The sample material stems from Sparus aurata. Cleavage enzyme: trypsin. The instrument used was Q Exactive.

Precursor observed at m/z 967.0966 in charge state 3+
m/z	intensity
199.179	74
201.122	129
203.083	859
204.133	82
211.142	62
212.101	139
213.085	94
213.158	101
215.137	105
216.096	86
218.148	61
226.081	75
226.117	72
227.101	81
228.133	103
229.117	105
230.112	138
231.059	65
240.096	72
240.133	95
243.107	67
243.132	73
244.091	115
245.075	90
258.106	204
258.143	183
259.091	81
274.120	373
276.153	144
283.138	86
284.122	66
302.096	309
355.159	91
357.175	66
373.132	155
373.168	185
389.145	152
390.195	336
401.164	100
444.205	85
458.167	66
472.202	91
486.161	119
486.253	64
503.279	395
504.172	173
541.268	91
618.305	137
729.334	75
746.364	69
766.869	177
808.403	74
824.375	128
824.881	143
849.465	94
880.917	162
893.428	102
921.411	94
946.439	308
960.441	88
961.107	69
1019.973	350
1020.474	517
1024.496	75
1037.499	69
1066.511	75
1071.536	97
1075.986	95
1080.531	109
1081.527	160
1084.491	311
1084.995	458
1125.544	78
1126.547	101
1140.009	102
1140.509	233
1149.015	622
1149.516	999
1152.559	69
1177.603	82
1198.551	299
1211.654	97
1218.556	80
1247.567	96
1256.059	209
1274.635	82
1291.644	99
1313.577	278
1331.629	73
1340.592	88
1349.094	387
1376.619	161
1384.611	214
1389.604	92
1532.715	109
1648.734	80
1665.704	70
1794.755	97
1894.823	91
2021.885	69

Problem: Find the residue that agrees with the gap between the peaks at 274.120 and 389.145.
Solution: The interval measures 115.025 and matches aspartate (D), residue mass 115.027.

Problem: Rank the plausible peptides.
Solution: MAADDVEEFMIDRPEQEFQDLNEK - confident

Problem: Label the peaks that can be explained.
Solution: 201.12 -> internal VE-28 | 203.08 -> b2 | 216.10 -> internal QD-28 | 227.10 -> internal PE | 228.13 -> internal LN | 229.12 -> internal VE | 230.11 -> internal EQ-28 | 231.06 -> internal DD | 240.10 -> internal EQ-18 | 244.09 -> internal QD | 258.11 -> internal EQ | 258.14 -> y2-18 | 259.09 -> internal EE | 274.12 -> b3 | 276.15 -> y2 | 302.10 -> internal ADD | 355.16 -> internal PEQ | 357.18 -> internal QDL | 373.13 -> internal AADD | 373.17 -> y3-17 | 389.15 -> b4 | 390.20 -> y3 | 401.16 -> internal ADDV | 472.20 -> internal DLNE | 486.16 -> b5-18 | 486.25 -> y4-17 | 503.28 -> y4 | 504.17 -> b5 | 618.31 -> y5 | 729.33 -> y6-17 | 746.36 -> y6 | 766.87 -> y12(2+) | 824.38 -> y13(2+) | 824.88 -> y13(2+)+i | 880.92 -> y14(2+) | 893.43 -> y7 | 946.44 -> y15(2+) | 1019.97 -> y16(2+) | 1020.47 -> y16(2+)+i | 1075.99 -> y17-17(2+) | 1084.49 -> y17(2+) | 1085.00 -> y17(2+)+i | 1140.01 -> y18-18(2+) | 1140.51 -> y18-17(2+) | 1149.02 -> y18(2+) | 1149.52 -> y18(2+)+i | 1198.55 -> y19(2+) | 1256.06 -> y20(2+) | 1313.58 -> y21(2+) | 1340.59 -> y22-17(2+) | 1349.09 -> y22(2+) | 1376.62 -> y11 | 1384.61 -> y23(2+) | 1532.72 -> y12

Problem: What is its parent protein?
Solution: Programmed cell death 10b (PDCD10, A0A671V7E4), residues 81 to 104.